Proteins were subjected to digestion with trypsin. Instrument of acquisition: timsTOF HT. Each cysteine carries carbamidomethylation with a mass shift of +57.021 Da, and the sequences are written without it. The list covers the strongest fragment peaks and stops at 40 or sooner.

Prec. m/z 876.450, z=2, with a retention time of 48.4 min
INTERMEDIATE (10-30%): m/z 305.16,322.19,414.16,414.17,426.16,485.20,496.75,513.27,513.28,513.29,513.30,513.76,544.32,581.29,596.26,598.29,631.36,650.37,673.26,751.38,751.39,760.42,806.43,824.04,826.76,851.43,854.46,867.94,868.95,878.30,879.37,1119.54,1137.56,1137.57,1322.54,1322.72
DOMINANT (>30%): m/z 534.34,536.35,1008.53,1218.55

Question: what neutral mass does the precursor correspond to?
1750.885 Da, which is the difference m/z − 1.00728 multiplied by 2.

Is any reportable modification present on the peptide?
No, nothing to report.

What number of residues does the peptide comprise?
A total of 14 residues.

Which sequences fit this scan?
- SYYAIEGYRDIVFR | 99%

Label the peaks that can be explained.
y2 = 322.19, y4 = 534.34, y8++ = 513.28, y12++ = 751.39, b3 = 414.17, b4 = 485.20, b5 = 598.29, b10 = 1218.55, y2-NH3 = 305.16, y5-H2O = 631.36, y8-NH3 = 1008.53, y9-NH3 = 1137.57, parent-NH3++ = 867.94

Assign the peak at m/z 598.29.
m/z 598.29, ion b5, the first 5 residues (SYYAI), charge 1+.

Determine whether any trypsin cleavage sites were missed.
Total missed: 1 (after R9).

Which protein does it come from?
DZANK-type domain-containing protein (NEF87_000704, A0ABY6HPD2), residues 94 to 107.